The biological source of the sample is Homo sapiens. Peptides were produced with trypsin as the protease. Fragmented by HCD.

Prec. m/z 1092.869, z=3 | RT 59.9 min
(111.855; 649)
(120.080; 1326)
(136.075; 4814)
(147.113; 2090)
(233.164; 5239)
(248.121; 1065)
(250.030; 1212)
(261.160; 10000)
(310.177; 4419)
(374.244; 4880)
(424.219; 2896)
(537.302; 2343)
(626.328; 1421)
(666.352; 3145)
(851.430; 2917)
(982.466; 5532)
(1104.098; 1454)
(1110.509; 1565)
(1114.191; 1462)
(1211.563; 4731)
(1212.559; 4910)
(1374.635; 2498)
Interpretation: LFLVNYTATIDVIYEM[Oxidation]YTQMNAELNYK, 0.90
Chemical formula: C150H226N32O46S2 | Monoisotopic mass: 3275.5770 Da | Matched intensity: 87% | Cleavages seen: 11 of 26 | Protein: Glycolipid transfer protein (GLTP, Q9NZD2) | Location: 182-208 | Taxon: Homo sapiens | Observed mass: 3275.585 Da
Ions assigned:
ion	m/z
y1	147.113
y2	310.177
y3	424.219
y4	537.302
y5	666.352
y7	851.430
y8	982.466
y10	1211.563
y11	1374.635
b2	261.160
b3	374.244
a2	233.164
imm(F)	120.080
imm(Y)	136.075
y10 M+1	1212.559